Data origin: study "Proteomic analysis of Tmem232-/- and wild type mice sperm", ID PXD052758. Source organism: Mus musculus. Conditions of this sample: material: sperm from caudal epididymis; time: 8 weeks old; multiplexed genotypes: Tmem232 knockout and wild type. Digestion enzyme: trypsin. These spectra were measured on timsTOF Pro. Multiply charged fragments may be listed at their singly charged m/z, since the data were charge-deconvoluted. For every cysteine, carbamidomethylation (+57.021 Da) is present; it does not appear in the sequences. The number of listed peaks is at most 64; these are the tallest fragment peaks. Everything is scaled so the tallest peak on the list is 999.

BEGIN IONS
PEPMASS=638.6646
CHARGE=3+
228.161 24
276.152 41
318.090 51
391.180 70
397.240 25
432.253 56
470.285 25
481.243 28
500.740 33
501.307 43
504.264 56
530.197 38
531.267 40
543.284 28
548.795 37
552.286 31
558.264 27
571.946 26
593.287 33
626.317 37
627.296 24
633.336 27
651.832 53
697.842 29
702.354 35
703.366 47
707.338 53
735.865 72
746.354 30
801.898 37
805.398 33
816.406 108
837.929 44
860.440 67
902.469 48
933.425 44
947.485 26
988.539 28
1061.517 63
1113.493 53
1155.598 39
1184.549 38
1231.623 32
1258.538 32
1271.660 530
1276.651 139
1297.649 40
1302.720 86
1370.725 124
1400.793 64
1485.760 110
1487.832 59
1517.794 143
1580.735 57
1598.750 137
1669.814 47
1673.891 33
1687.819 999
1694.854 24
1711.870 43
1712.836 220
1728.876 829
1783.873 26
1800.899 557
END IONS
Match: ILSDDVPIKEYHIDEK
Match confidence: 99%
Also possible: none
Mods: none | Molecular formula: C86H136N20O29 | Calculated mass: 1912.9782 Da | Precursor mass error: -3.3 ppm | Matched intensity: 46% | Cleavages seen: 10 of 15 | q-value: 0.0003 | Source protein: UV excision repair protein RAD23 homolog A (Rad23a, P54726) | Protein positions: 54-69 | Protein's organism: Mus musculus | Measured neutral mass: 1912.972 Da | Residues the ladder does not order: S3-D4, P7-I8, E10-H12, E15-K16
Annotated peaks: 1687.819 -> y14, 1800.899 -> y15, 1271.660 -> y10, 1370.725 -> y11, 1485.760 -> y12, 391.180 -> y3, 1061.517 -> y8, 504.264 -> y4, 318.090 -> internal SDD, 1669.814 -> y14-H2O, 933.425 -> y7, 276.152 -> y2, 531.267 -> y8 2+, 558.264 -> internal KEYH, 1783.873 -> y15-NH3